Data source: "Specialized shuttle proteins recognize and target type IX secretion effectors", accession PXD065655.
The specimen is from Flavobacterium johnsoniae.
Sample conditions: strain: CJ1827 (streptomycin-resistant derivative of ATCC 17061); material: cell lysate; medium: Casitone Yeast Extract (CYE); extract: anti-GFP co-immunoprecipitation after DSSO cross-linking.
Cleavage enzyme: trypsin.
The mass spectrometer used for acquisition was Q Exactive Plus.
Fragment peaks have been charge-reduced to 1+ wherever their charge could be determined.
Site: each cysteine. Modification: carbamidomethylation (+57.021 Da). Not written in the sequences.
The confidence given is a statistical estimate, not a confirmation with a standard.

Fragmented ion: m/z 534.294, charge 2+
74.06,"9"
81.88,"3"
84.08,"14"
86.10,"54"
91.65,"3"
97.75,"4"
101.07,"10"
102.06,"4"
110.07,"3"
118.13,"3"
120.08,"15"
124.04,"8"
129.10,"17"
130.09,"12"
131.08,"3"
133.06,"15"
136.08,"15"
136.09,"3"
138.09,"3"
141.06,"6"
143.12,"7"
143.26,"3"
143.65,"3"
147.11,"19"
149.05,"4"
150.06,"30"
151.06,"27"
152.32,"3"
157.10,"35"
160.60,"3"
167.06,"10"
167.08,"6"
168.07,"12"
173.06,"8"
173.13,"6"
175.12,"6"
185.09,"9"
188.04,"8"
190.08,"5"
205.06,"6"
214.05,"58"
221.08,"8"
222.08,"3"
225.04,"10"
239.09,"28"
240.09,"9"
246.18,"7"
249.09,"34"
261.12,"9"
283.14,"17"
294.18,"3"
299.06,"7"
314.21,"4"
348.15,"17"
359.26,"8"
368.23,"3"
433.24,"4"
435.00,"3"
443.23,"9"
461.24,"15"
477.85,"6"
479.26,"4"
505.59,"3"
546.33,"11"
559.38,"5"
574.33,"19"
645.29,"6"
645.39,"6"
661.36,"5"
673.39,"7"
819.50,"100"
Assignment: TM[Oxidation]PYSLLVK [99%]
Elemental formula: C49H82N10O14S
Share of listed intensity explained: 43%
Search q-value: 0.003
Precursor neutral mass: 1066.573 Da
Peak identities:
147.11  y1
246.18  y2
359.26  y3
559.38  y5
819.50  y7
249.09  b2
129.10  y1-18
130.09  y1-17
185.09  b2-64
74.06  a1
314.21  int SLL
348.15  int PYS
461.24  int PYSL
574.33  int PYSLL
673.39  int PYSLLV
84.08  Imm-K-17
86.10  Imm-L/I
136.08  Imm-Y